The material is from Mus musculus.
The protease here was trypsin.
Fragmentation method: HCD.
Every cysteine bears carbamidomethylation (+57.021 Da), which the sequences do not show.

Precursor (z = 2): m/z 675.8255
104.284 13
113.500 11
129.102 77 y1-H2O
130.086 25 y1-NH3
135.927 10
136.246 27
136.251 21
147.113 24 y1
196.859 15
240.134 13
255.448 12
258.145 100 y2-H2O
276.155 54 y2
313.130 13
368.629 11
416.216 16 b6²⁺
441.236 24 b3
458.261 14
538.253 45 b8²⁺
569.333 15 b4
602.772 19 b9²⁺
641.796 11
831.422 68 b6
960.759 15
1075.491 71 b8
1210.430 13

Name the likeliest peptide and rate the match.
{"RFHKFDEDEK": 0.99}

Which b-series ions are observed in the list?
b3, b4, b6, b8 and b9.

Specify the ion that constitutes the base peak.
m/z 258.145 is assigned as y2-H2O, that is, the last 2 residues (EK), charge 1+ after loss of water.

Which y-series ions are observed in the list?
y1 and y2.

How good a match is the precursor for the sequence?
theoretical_mz=675.8255; error=0.0 ppm.